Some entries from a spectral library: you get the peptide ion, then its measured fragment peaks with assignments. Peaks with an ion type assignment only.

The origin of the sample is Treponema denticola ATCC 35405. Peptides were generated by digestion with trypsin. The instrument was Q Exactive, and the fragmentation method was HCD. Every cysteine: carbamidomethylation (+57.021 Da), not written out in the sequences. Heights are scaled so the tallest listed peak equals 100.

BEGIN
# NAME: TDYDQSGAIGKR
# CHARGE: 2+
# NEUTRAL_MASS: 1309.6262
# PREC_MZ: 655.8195
127.0507 = 2 (SG-18 internal)
129.0661 = 11 (GA internal)
136.0758 = 100 (Y immonium)
143.1183 = 1 (IG-28 internal)
145.0610 = 2 (SG internal)
158.0927 = 5 (y1-17)
171.1124 = 1 (IG internal)
175.1193 = 43 (y1)
186.1237 = 9 (GK internal)
189.0872 = 21 (a2)
198.0872 = 2 (QS-18 internal)
199.0715 = 3 (b2-18)
216.0980 = 5 (QS internal)
217.0821 = 44 (b2)
244.0930 = 7 (DQ internal)
251.1029 = 21 (DY-28 internal)
279.0977 = 19 (DY internal)
286.1880 = 3 (y2-17)
299.2091 = 1 (IGK internal)
301.1897 = 2 (y6(2+))
303.2142 = 3 (y2)
331.1271 = 2 (DQS internal)
343.2088 = 9 (y3-17)
344.1595 = 1 (QSGA internal)
344.7083 = 1 (y7(2+))
360.2358 = 25 (y3)
362.1340 = 5 (b3-18)
380.1447 = 5 (b3)
394.1245 = 5 (DYD internal)
399.7332 = 8 (y8-18(2+))
400.2252 = 12 (y8-17(2+))
407.1579 = 4 (YDQ internal)
408.7370 = 2 (y8(2+))
456.2938 = 4 (y4-17)
457.2465 = 1 (y9-18(2+))
466.2517 = 4 (y9(2+))
473.3199 = 12 (y4)
477.1612 = 4 (b4-18)
495.1719 = 7 (b4)
544.3577 = 7 (y5)
547.7843 = 6 (y10(2+))
584.3542 = 3 (y6-17)
601.3786 = 40 (y6)
605.3011 = 2 (y11(2+))
646.8220 = 3 (p-18(2+))
670.3992 = 3 (y7-18)
688.4107 = 68 (y7)
692.2500 = 1 (b6-18)
798.4605 = 7 (y8-18)
799.4424 = 25 (y8-17)
816.4691 = 43 (y8)
913.4869 = 4 (y9-18)
914.4687 = 6 (y9-17)
931.4974 = 40 (y9)
1094.5602 = 18 (y10)
1209.5876 = 3 (y11)
END
Probability correct: 99%

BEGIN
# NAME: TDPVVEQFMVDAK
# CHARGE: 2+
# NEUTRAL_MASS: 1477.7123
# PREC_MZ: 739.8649
120.0811 = 60 (F immonium)
129.1025 = 100 (y1-18)
130.0865 = 30 (y1-17)
147.1130 = 50 (y1)
189.0872 = 17 (a2)
200.1391 = 10 (y2-18)
201.1236 = 23 (y2-17)
217.0820 = 22 (b2)
218.1503 = 53 (y2)
296.1972 = 20 (PVV internal)
312.1544 = 9 (DPV internal)
314.1352 = 21 (b3)
315.1666 = 10 (y3-18)
333.1771 = 36 (y3)
346.1436 = 7 (MVD internal)
357.1768 = 20 (VEQ internal)
385.2114 = 8 (a4)
387.1660 = 16 (EQF-18 internal)
395.1928 = 6 (b4-18)
405.1762 = 19 (EQF internal)
413.2037 = 11 (b4)
425.2382 = 9 (PVVE internal)
432.2461 = 23 (y4)
493.2125 = 8 (FMVD internal)
504.2469 = 11 (VEQF internal)
553.2980 = 9 (PVVEQ internal)
563.2888 = 20 (y5)
700.3692 = 8 (PVVEQF internal)
710.3558 = 23 (y6)
821.3824 = 11 (y7-17)
838.4146 = 10 (y7)
949.4401 = 6 (y8-18)
967.4559 = 26 (y8)
1066.5255 = 38 (y9)
1165.5958 = 9 (y10)
END
Probability correct: 99%

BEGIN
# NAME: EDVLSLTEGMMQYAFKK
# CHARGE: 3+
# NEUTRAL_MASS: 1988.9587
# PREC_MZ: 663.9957
120.0810 = 52 (F immonium)
129.1024 = 100 (y1-18)
130.0865 = 24 (y1-17)
136.0759 = 40 (Y immonium)
147.1131 = 34 (y1)
217.0817 = 28 (a2)
227.0665 = 55 (b2-18)
245.0769 = 98 (b2)
257.1976 = 11 (y2-18)
275.2079 = 25 (y2)
284.1608 = 24 (SLT-18 internal)
288.1191 = 28 (TEG internal)
302.1716 = 12 (SLT internal)
326.1348 = 15 (b3-18)
344.1459 = 20 (b3)
363.1661 = 9 (QYA internal)
382.1773 = 5 (YAF internal)
422.2768 = 28 (y3)
423.1719 = 10 (MQY internal)
493.3139 = 25 (y4)
656.3778 = 26 (y5)
667.3163 = 10 (y11(2+))
767.4077 = 13 (y6-17)
784.4357 = 16 (y6)
915.4753 = 30 (y7)
1046.5234 = 10 (y8)
1103.5392 = 37 (y9)
1232.5819 = 17 (y10)
1333.6355 = 19 (y11)
END
Probability correct: 99%

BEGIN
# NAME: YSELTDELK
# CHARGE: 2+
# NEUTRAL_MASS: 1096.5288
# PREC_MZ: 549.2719
129.1024 = 14 (y1-18)
130.0865 = 8 (y1-17)
136.0758 = 100 (Y immonium)
147.1130 = 13 (y1)
189.0869 = 3 (SE-28 internal)
197.1284 = 4 (LT-18 internal)
199.0720 = 4 (SE-18 internal)
215.1394 = 5 (LT internal)
217.0820 = 13 (SE internal)
223.1080 = 18 (a2)
225.1233 = 3 (EL-18 internal)
233.0923 = 10 (b2-18)
242.1874 = 2 (y2-18)
243.1335 = 3 (EL internal)
245.0769 = 6 (DE internal)
251.1023 = 5 (b2)
260.1969 = 11 (y2)
312.1550 = 3 (SEL-18 internal)
328.1161 = 2 (TDE-18 internal)
330.1672 = 4 (SEL internal)
346.1242 = 11 (TDE internal)
362.1341 = 4 (b3-18)
389.2398 = 4 (y3)
431.2164 = 2 (SELT internal)
459.2089 = 6 (ELTD internal)
504.2666 = 6 (y4)
605.3154 = 11 (y5)
718.3999 = 6 (y6)
829.4272 = 3 (y7-18)
847.4368 = 4 (y7)
916.4661 = 1 (y8-18)
934.4736 = 7 (y8)
END
Probability correct: 99%

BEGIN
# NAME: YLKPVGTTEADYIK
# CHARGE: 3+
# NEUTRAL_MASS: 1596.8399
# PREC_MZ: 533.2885
129.1024 = 44 (y1-18)
130.0864 = 14 (y1-17)
136.0759 = 100 (Y immonium)
141.0659 = 2 (GT-18 internal)
147.1131 = 18 (y1)
157.0974 = 2 (VG internal)
159.0770 = 2 (GT internal)
169.1338 = 16 (PV-28 internal)
185.0924 = 3 (TT-18 internal)
187.0718 = 1 (AD internal)
197.1285 = 7 (PV internal)
203.1030 = 6 (TT internal)
213.0871 = 2 (TE-18 internal)
226.1561 = 2 (KP internal)
231.0977 = 4 (TE internal)
242.1864 = 3 (y2-18)
249.1600 = 27 (a2)
251.1027 = 4 (DY-28 internal)
254.1501 = 5 (PVG internal)
260.1972 = 10 (y2)
277.1548 = 6 (b2)
279.0978 = 4 (DY internal)
298.1033 = 4 (EAD-18 internal)
316.1138 = 5 (EAD internal)
325.2244 = 2 (KPV internal)
350.1353 = 8 (ADY internal)
382.2460 = 4 (KPVG internal)
417.1640 = 3 (TEAD internal)
423.2609 = 8 (y3)
479.1770 = 3 (EADY internal)
538.2819 = 4 (y4)
609.3246 = 12 (y5)
658.3978 = 3 (b6)
720.3649 = 2 (y6-18)
738.3715 = 7 (y6)
741.4349 = 1 (b7-18)
839.4149 = 5 (y7)
979.4806 = 2 (y9-18)
997.4811 = 2 (y9)
1175.6057 = 1 (b11)
1193.6133 = 2 (y11)
END
Probability correct: 99%

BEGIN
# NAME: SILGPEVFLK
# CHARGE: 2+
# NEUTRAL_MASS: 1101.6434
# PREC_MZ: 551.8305
120.0811 = 10 (F immonium)
127.0869 = 3 (GP-28 internal)
129.1025 = 9 (y1-18)
130.0864 = 5 (y1-17)
143.1180 = 3 (LG-28 internal)
147.1130 = 11 (y1)
155.0817 = 4 (GP internal)
171.1132 = 2 (LG internal)
173.1287 = 100 (a2)
183.1136 = 1 (b2-18)
199.1080 = 3 (PE-28 internal)
201.1236 = 24 (b2)
219.1499 = 1 (VF-28 internal)
227.1028 = 12 (PE internal)
229.1172 = 2 (EV internal)
233.1651 = 3 (FL-28 internal)
242.1867 = 1 (y2-18)
247.1451 = 3 (VF internal)
260.1970 = 6 (y2)
261.1593 = 2 (FL internal)
284.1245 = 12 (GPE internal)
296.1972 = 1 (b3-18)
326.1713 = 12 (PEV internal)
366.7187 = 7 (y6(2+))
383.1926 = 6 (GPEV internal)
397.2084 = 3 (LGPE internal)
407.2656 = 13 (y3)
468.2827 = 4 (b5)
473.2407 = 4 (PEVF internal)
506.3341 = 6 (y4)
586.3250 = 1 (PEVFL internal)
635.3776 = 3 (y5)
732.4299 = 6 (y6)
789.4510 = 12 (y7)
902.5354 = 8 (y8)
END
Probability correct: 99%